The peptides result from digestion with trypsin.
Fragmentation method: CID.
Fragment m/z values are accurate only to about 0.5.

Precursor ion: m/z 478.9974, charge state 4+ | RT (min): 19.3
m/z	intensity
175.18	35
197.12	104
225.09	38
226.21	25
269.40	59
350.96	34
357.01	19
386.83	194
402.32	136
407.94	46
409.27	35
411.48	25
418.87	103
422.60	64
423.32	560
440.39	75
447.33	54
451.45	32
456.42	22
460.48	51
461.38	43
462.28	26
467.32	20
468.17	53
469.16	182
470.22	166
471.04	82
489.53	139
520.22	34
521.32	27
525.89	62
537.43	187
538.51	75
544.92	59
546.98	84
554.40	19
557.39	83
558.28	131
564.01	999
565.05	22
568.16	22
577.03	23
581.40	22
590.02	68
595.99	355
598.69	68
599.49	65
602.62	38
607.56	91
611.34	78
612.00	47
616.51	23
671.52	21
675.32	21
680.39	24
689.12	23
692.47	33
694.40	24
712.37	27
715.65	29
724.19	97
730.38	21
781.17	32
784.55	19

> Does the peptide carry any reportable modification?
Yes, this peptide has cyclisation to pyroglutamate on the N-terminus.

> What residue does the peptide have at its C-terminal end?
K, lysine.

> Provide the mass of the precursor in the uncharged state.
1911.960 Da; that is (m/z − 1.00728) times 4.

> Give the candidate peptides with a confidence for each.
(pyro)-QIGGKPKEDYNYPHRK - 99%

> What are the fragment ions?
197.12 = a2+ | 423.32 = y3-NH3+ | 440.39 = y3+ | 467.32 = b5+ | 469.16 = b9++ | 489.53 = y7++ | 537.43 = y4+ | 538.51 = y4+ M+1 | 546.98 = y8++ | 564.01 = y14+++ | 607.56 = b11++ | 692.47 = b7+ | 724.19 = y11++

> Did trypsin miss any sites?
2 (after K7 and R15).

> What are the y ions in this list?
y3, y4, y7, y8, y11 and y14.